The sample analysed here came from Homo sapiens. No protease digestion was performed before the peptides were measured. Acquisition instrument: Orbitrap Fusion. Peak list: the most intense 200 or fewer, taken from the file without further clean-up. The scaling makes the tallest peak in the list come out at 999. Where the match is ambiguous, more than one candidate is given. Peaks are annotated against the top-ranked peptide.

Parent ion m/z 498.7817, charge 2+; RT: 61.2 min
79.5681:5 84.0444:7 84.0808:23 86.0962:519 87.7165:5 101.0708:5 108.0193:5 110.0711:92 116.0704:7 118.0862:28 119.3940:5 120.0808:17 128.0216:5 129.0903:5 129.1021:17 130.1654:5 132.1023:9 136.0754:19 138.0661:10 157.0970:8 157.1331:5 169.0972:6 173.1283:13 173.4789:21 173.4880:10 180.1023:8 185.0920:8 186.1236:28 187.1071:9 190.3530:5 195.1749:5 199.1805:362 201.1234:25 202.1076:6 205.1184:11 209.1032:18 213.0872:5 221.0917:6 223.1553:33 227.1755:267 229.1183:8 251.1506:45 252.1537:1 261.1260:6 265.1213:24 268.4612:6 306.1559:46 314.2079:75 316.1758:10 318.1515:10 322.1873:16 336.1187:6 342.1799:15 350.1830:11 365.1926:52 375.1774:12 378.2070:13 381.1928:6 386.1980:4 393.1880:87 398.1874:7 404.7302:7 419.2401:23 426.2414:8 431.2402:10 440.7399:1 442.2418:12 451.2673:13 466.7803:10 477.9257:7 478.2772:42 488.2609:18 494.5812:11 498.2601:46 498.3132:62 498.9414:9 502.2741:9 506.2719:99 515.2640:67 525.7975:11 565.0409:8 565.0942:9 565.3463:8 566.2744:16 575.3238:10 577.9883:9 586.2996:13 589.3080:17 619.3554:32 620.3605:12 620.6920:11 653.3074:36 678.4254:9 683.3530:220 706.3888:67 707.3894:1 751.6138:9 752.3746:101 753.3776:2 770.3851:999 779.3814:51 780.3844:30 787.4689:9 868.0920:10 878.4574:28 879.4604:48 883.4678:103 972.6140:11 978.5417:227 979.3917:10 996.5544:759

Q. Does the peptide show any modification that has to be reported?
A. Yes, the following: oxidation on M8.

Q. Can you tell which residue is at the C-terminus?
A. Residue: valine (V).

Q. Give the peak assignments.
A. 86.0962 [immonium L/I], 110.0711 [immonium H], 118.0862 [y1], 157.0970 [int. SP-CO], 169.0972 [int. PA], 185.0920 [int. SP], 199.1805 [a2], 201.1234 [y2-CH4SO], 209.1032 [int. AH], 223.1553 [int. HI-CO], 227.1755 [b2], 251.1506 [int. HI], 252.1537 [int. HI 13C], 261.1260 [int. IM(ox)], 265.1213 [y2], 306.1559 [int. PAH], 314.2079 [b3], 322.1873 [int. AHI], 342.1799 [y6++], 378.2070 [y3], 393.1880 [int. SPAH], 398.1874 [int. HIM(ox)], 419.2401 [int. PAHI], 431.2402 [b8-H2O++], 442.2418 [y8++], 451.2673 [y4-CH4SO], 466.7803 [precursor-CH4SO++], 515.2640 [y4], 566.2744 [int. PAHIM(ox)], 586.2996 [y5], 619.3554 [b6], 620.3605 [b6 13C], 683.3530 [y6], 706.3888 [y7-CH4SO], 707.3894 [y7-CH4SO 13C], 752.3746 [y7-H2O], 753.3776 [y7-H2O 13C], 770.3851 [y7], 883.4678 [y8], 996.5544 [precursor]

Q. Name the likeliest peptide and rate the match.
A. LLSPAHIM(ox)V 99%

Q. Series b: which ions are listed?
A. b2, b3 and b6.

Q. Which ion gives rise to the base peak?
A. You are looking at y7 at m/z 770.3851, which corresponds to the last 7 residues (SPAHIMV), charge 1+.

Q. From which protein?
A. RCC1 and BTB domain-containing protein 1 (RCBTB1, Q8NDN9), residues 273 to 281.